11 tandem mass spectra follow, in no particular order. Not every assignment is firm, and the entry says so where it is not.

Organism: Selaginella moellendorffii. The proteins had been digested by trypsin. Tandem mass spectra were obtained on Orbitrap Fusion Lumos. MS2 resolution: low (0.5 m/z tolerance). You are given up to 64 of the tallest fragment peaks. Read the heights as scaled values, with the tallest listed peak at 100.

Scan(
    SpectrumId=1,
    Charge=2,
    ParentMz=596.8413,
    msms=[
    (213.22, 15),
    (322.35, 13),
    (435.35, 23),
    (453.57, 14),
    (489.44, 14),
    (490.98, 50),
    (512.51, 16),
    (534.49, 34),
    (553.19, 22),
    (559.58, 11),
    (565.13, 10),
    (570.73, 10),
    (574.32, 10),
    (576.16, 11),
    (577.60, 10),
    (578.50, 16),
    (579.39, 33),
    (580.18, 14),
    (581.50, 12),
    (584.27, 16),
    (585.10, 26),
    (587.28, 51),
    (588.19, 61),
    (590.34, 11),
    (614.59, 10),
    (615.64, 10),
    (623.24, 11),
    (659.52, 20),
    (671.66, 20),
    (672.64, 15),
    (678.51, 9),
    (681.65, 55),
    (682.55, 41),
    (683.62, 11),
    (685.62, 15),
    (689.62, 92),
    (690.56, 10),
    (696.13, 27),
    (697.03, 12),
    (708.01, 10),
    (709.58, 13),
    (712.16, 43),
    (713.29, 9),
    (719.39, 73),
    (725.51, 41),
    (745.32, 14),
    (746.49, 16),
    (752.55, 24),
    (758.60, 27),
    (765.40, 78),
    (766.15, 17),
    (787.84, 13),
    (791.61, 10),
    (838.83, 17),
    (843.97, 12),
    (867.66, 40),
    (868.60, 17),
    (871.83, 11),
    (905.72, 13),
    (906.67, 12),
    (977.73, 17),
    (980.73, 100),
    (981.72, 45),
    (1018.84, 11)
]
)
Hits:
- LVLDAFVLM[Oxidation]R 0.99
Mods: oxidation on M9 | Error: -0.4 ppm | Intensity explained: 36% | Measured neutral mass: 1191.668 Da
Fragment matches:
322.35 → y2
435.35 → y3
534.49 → y4
681.65 → y5
752.55 → y6
867.66 → y7
980.73 → y8
490.98 → y8++
213.22 → b2
512.51 → b5
659.52 → b6
758.60 → b7
871.83 → b8
1018.84 → b9
588.19 → parent-H2O++
868.60 → y7 isotope
981.72 → y8 isotope

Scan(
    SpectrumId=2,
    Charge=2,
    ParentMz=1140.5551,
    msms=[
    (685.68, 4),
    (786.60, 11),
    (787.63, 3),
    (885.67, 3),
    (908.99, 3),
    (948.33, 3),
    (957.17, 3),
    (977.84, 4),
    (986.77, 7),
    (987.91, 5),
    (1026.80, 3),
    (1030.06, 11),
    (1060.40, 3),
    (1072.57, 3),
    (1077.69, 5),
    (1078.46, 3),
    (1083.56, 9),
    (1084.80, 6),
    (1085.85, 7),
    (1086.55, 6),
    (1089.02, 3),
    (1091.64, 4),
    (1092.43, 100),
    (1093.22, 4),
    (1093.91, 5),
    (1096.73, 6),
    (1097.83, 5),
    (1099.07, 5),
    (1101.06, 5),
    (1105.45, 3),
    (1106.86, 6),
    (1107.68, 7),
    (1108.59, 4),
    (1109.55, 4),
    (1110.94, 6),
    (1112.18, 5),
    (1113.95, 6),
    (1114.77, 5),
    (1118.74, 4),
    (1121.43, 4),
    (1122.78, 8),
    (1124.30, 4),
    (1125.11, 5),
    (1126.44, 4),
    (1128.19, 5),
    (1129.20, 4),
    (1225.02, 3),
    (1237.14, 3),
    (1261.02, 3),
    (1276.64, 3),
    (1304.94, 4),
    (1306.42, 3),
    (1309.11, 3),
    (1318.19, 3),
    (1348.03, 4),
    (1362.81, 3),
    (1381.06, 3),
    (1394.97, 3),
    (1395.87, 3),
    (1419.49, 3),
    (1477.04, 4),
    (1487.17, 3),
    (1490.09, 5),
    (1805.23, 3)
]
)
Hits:
- M[Oxidation]GATVEWTESSVTVTGPPVSTK 0.90
Mods: oxidation on M1 | Error: -1.5 ppm | Intensity explained: 13% | Measured neutral mass: 2279.096 Da
Fragment matches:
685.68 → y7
786.60 → y8
885.67 → y9
986.77 → y10
1085.85 → y11
1490.09 → y15
1395.87 → b13
1276.64 → b12-H2O
787.63 → y8 isotope
987.91 → y10 isotope

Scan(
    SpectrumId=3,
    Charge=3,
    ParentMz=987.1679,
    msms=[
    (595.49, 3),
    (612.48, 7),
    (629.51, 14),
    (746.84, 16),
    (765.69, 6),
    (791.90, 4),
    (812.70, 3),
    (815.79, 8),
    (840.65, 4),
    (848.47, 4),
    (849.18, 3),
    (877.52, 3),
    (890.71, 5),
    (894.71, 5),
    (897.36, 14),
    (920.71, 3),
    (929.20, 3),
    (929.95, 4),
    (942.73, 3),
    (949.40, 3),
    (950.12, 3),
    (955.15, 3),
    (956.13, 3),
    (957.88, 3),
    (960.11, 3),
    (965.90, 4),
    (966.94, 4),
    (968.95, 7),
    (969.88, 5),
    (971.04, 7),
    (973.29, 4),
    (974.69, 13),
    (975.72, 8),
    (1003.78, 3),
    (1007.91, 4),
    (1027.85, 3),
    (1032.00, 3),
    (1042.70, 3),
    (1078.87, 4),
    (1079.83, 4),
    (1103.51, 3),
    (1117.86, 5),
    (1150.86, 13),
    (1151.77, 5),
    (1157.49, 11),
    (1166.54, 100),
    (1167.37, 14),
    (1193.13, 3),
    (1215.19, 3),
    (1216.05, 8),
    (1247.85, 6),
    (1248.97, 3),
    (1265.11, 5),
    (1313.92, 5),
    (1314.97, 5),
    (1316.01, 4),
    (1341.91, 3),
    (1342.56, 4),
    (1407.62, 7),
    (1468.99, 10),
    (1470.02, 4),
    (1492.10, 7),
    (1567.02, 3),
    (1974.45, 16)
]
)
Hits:
- NVANMVPPPEQAGYPGTSAALEYAVTALK 0.90
Mods: none | Error: +0.7 ppm | Intensity explained: 51% | Measured neutral mass: 2958.482 Da
Fragment matches:
765.69 → y7
894.71 → y8
1007.91 → y9
1078.87 → y10
1492.10 → y15
746.84 → y15++
1117.86 → y22++
1166.54 → y23++
1216.05 → y24++
629.51 → b6
920.71 → b9
1468.99 → b14
1407.62 → b28++
1157.49 → y23-H2O++
612.48 → b6-NH3
897.36 → b18-H2O++
1341.91 → b27-H2O++
1079.83 → y10 isotope
1470.02 → b14 isotope

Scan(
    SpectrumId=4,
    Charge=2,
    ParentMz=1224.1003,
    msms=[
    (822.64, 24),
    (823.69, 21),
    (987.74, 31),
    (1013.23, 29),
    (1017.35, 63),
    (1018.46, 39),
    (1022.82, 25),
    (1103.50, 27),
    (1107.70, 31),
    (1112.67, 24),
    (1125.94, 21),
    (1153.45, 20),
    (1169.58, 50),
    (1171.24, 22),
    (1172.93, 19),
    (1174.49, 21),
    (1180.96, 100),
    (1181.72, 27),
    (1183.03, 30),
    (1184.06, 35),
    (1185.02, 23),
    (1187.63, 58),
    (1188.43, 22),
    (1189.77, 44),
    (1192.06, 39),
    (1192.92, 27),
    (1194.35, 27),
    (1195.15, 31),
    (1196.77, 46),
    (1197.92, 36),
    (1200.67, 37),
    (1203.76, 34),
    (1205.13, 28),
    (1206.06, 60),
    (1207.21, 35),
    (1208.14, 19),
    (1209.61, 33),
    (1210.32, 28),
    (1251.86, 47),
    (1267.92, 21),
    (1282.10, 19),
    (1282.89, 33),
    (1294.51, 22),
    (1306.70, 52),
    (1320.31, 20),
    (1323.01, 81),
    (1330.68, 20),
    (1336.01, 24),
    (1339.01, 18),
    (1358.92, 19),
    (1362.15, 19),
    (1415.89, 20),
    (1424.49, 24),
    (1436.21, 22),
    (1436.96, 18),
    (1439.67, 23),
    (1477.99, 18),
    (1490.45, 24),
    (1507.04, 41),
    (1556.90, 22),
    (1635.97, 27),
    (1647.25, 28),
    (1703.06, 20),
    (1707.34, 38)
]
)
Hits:
- GDEIPTQAEAIAAGTTVAEQPSYK 0.90
Mods: none | Error: -0.1 ppm | Intensity explained: 31% | Measured neutral mass: 2446.186 Da
Fragment matches:
822.64 → y7
1022.82 → y9
1180.96 → y11
1251.86 → y12
1323.01 → y13
1436.21 → y14
1507.04 → y15
1635.97 → y16
1707.34 → y17
1017.35 → y20++
1125.94 → b11
1196.77 → b12
1267.92 → b13
1107.70 → b11-H2O
1197.92 → b12 isotope

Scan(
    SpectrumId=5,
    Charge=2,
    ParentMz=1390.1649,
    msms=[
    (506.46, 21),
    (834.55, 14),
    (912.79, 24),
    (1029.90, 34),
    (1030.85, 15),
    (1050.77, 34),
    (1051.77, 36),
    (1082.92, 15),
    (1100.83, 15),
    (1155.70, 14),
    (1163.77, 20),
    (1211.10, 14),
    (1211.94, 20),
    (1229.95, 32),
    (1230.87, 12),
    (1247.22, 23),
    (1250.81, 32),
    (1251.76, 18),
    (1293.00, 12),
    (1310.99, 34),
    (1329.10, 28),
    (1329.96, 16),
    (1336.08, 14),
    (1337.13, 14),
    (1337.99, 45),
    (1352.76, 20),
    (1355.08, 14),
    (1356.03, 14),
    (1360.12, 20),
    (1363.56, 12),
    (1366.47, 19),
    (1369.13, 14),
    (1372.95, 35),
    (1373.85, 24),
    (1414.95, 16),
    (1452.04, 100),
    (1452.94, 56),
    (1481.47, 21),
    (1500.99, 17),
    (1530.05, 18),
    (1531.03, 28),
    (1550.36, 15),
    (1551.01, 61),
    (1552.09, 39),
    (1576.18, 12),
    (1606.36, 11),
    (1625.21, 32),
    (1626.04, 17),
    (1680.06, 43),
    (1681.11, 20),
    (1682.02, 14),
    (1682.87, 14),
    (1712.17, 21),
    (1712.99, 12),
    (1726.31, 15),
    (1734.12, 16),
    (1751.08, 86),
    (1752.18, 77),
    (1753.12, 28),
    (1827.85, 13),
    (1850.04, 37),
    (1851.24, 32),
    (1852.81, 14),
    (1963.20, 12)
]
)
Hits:
- DATSEILSLVAEVNSSLSEEQEWSR 0.90
Mods: none | Error: -1.6 ppm | Intensity explained: 64% | Measured neutral mass: 2778.315 Da
Fragment matches:
834.55 → y6
1050.77 → y8
1163.77 → y9
1250.81 → y10
1337.99 → y11
1452.04 → y12
1551.01 → y13
1680.06 → y14
1751.08 → y15
1850.04 → y16
1963.20 → y17
1029.90 → b10
1100.83 → b11
1229.95 → b12
1329.10 → b13
1530.05 → b15
1734.12 → y15-NH3
912.79 → b9-H2O
1082.92 → b11-H2O
1211.94 → b12-H2O
1310.99 → b13-H2O
1712.17 → b17-H2O
1030.85 → b10 isotope
1230.87 → b12 isotope
1251.76 → y10 isotope
1329.96 → b13 isotope
1452.94 → y12 isotope
1552.09 → y13 isotope
1681.11 → y14 isotope
1712.99 → b17-H2O isotope
1752.18 → y15 isotope
1851.24 → y16 isotope

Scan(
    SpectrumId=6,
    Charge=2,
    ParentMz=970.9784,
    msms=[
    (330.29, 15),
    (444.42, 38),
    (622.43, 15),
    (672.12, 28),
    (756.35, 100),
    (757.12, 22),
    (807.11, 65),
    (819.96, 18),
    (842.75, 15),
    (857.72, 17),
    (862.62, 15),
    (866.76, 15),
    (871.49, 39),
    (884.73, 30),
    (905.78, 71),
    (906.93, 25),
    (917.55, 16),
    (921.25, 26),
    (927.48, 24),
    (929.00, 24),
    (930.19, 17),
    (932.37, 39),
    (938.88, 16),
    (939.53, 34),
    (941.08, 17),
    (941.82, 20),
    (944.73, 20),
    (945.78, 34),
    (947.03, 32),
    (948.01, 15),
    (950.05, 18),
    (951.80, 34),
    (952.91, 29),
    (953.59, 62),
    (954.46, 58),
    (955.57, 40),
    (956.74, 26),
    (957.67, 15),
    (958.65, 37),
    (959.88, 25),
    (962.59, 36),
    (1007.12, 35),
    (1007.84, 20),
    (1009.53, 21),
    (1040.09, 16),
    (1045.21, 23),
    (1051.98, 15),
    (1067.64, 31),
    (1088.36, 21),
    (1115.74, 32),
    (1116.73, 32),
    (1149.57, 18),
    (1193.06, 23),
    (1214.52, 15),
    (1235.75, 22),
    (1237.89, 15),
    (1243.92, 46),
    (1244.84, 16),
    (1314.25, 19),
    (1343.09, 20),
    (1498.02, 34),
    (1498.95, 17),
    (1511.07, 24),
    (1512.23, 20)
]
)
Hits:
- AEETPAVKEEVEGGAPEAK 0.98
Mods: none | Error: +2.5 ppm | Intensity explained: 24% | Measured neutral mass: 1939.942 Da
Fragment matches:
444.42 → y4
857.72 → y9
1115.74 → y11
1243.92 → y12
622.43 → y12++
1343.09 → y13
672.12 → y13++
1511.07 → y15
756.35 → y15++
330.29 → b3
1498.02 → b15
1244.84 → y12 isotope
1498.95 → b15 isotope
1512.23 → y15 isotope

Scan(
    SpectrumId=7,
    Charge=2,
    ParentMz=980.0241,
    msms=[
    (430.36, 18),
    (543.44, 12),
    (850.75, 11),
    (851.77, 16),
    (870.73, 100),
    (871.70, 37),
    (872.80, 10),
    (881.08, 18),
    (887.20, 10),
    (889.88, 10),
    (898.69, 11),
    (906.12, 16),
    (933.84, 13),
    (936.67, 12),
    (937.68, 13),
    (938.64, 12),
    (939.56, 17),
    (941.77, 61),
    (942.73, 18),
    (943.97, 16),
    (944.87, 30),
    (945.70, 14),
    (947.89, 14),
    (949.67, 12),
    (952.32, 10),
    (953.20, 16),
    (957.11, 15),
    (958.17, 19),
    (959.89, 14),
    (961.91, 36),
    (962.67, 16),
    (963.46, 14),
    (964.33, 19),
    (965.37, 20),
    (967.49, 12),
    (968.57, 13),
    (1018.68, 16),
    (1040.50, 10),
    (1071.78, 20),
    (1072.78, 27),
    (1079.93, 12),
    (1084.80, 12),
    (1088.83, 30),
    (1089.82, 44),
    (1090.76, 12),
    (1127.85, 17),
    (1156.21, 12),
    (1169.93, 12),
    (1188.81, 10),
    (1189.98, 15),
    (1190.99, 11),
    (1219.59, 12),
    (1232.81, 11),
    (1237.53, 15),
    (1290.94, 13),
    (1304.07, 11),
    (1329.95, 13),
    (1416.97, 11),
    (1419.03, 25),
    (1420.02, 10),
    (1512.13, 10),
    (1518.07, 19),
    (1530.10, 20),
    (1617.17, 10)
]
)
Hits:
- SAALVVDNTFAPMVLSPAR 0.99
Mods: none | Error: +2.1 ppm | Intensity explained: 44% | Measured neutral mass: 1958.034 Da
Fragment matches:
430.36 → y4
543.44 → y5
870.73 → y8
941.77 → y9
1088.83 → y10
1189.98 → y11
1304.07 → y12
1419.03 → y13
1518.07 → y14
1018.68 → b10
1089.82 → b11
1416.97 → b14
1530.10 → b15
1072.78 → b11-NH3
1512.13 → b15-H2O
1071.78 → b11-H2O or y10-NH3
1617.17 → y15 or b16
942.73 → y9 isotope
1090.76 → b11 isotope
1190.99 → y11 isotope
1420.02 → y13 isotope

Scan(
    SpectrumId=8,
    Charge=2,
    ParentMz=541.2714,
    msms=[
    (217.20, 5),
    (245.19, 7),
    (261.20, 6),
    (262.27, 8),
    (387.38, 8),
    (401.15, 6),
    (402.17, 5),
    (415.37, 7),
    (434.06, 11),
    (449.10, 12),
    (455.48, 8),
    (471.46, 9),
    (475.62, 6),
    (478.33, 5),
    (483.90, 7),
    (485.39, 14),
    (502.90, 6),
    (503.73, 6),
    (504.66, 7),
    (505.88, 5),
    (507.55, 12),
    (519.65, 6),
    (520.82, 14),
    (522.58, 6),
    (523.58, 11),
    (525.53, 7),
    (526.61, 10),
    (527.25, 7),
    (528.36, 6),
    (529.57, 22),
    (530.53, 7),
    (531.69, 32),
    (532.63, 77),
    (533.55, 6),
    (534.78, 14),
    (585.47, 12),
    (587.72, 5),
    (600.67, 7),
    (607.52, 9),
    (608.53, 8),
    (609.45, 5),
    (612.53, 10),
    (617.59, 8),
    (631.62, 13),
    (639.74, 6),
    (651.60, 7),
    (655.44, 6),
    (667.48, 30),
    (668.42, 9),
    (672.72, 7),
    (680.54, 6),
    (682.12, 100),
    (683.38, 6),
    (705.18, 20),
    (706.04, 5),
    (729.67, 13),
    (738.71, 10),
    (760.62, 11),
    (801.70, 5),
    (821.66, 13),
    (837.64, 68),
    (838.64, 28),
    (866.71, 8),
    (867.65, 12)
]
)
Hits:
- MLGLEFESR 0.95
Mods: none | Error: +0.8 ppm | Intensity explained: 28% | Measured neutral mass: 1080.528 Da
Fragment matches:
262.27 → y2
667.48 → y5
837.64 → y7
415.37 → b4
217.20 → a2
532.63 → parent-H2O++
668.42 → y5 isotope
838.64 → y7 isotope

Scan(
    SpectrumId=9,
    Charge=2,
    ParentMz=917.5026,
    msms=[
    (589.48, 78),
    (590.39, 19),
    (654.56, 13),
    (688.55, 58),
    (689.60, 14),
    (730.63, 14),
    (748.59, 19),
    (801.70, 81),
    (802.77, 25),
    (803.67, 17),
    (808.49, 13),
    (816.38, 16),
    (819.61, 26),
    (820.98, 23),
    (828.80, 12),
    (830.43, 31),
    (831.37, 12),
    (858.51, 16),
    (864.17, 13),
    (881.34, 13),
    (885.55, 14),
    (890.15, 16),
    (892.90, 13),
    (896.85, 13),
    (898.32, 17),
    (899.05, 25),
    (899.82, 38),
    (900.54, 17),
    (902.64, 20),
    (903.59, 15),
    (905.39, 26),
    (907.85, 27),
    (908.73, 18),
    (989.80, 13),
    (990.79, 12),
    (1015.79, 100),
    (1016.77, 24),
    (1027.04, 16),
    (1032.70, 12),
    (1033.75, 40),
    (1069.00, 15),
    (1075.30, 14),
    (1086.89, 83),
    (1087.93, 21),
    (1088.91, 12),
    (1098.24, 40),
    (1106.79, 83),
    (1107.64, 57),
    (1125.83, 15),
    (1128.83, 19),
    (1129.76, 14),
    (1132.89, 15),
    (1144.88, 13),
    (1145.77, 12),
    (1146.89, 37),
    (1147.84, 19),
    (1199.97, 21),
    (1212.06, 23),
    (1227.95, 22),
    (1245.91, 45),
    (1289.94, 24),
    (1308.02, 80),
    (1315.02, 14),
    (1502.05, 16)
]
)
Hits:
- LGFDSDIATILVGAGASVK 0.45
- LGFDSDIATLLVGAGASVK 0.45
The I/L forms fit the peaks equally well.
Measured neutral mass: 1832.991 Da
Fragment matches (first sequence):
589.48 → y7
688.55 → y8
801.70 → y9
1015.79 → y11
1086.89 → y12
1199.97 → y13
1315.02 → y14
748.59 → b7
819.61 → b8
1033.75 → b10
1146.89 → b11
1245.91 → b12
1502.05 → b16
730.63 → b7-H2O
902.64 → b9-H2O
1128.83 → b11-H2O
1227.95 → b12-H2O
590.39 → y7 isotope
689.60 → y8 isotope
802.77 → y9 isotope
1016.77 → y11 isotope
1087.93 → y12 isotope
1129.76 → b11-H2O isotope
1147.84 → b11 isotope

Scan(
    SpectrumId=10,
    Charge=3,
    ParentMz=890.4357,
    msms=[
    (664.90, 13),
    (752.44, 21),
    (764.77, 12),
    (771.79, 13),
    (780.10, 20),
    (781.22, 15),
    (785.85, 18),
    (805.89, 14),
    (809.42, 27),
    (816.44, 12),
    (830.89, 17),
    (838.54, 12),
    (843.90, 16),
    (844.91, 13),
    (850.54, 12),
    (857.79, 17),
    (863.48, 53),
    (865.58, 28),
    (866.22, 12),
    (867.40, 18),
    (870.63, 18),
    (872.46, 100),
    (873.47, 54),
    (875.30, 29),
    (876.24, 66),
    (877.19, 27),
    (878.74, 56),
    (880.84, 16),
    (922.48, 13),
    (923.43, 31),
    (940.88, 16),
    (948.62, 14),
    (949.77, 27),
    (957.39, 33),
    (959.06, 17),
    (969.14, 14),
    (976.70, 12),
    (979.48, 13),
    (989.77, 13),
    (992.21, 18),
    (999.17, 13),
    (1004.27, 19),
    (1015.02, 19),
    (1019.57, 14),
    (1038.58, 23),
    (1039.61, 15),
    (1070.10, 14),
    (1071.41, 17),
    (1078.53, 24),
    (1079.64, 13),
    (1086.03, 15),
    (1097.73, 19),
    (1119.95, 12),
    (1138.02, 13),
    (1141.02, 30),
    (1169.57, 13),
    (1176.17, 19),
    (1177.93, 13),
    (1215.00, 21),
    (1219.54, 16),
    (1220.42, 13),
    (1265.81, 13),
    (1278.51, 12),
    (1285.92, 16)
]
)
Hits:
- DAQNTLALLTTFNEVDMTNAM[Oxidation]ALR 0.55
- DAQNTLALLTTFNEVDM[Oxidation]TNAMALR 0.35
These differ only in where the modification sits.
Measured neutral mass: 2668.285 Da
Fragment matches (first sequence):
923.43 → y8
1038.58 → y9
865.58 → y15++
816.44 → b15++
809.42 → b8-H2O
1039.61 → y9 isotope

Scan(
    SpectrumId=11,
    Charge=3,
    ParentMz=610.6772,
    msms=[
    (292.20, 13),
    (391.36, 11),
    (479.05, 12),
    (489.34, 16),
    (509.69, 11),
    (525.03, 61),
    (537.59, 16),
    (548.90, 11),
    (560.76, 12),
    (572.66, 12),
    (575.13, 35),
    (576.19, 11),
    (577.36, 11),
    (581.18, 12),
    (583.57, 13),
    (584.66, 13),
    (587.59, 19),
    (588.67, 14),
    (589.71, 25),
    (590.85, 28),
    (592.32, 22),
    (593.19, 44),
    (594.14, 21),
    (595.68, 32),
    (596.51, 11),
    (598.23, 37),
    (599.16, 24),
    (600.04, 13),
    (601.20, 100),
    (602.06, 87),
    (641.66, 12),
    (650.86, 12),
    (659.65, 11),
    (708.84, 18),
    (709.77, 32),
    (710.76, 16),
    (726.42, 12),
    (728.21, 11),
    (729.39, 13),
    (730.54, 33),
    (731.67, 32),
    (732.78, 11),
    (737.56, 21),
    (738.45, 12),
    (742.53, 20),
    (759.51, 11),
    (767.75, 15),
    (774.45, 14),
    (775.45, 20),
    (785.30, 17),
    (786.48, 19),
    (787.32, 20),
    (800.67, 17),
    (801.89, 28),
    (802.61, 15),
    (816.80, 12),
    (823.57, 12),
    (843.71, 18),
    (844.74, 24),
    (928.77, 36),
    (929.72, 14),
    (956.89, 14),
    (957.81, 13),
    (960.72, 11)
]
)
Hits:
- TPDVNIPVSGISIGPVHK 0.90
Mods: none | Error: +2.8 ppm | Intensity explained: 9% | Measured neutral mass: 1829.010 Da
Fragment matches:
595.68 → y12++
709.77 → y14++
816.80 → y16++
590.85 → b12++
737.56 → y7 or b7